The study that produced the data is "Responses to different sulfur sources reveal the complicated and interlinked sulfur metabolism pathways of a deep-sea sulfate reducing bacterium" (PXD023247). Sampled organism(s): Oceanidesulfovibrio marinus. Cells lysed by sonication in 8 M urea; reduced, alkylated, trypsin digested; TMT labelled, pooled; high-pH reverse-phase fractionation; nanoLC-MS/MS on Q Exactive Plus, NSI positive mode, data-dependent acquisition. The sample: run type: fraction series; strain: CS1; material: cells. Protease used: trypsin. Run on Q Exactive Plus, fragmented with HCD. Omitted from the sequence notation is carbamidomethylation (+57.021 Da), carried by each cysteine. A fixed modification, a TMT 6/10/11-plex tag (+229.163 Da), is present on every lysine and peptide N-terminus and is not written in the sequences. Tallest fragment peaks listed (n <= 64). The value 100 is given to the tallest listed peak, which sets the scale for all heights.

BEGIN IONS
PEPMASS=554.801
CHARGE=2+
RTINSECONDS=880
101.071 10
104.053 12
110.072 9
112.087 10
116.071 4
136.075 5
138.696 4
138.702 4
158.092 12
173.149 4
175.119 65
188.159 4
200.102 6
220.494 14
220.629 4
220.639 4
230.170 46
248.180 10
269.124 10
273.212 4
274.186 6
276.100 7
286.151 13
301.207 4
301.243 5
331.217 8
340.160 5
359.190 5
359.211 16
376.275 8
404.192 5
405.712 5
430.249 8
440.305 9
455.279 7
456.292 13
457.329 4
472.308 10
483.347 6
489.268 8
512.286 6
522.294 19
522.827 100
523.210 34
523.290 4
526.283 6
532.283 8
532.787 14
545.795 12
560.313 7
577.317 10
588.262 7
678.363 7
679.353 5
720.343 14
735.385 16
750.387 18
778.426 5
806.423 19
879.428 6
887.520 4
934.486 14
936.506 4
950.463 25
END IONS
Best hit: EAFTGAQR
Posterior probability: 99%
PTMs: only the fixed ones
Monoisotopic mass: 1107.5876 Da
Residues the ladder does not order: none
Interpreted peaks: 101.071 -> immonium Q, 112.087 -> immonium R-NH3, 158.092 -> y1-NH3, 175.119 -> y1, 230.170 -> intact tag, 286.151 -> y2-NH3, 331.217 -> a1, 359.211 -> b1, 430.249 -> b2, 532.283 -> y5, 545.795 -> p-H2O^2+, 577.317 -> b3, 678.363 -> b4, 679.353 -> y6, 735.385 -> b5, 750.387 -> y7, 778.426 -> a6, 806.423 -> b6, 934.486 -> b7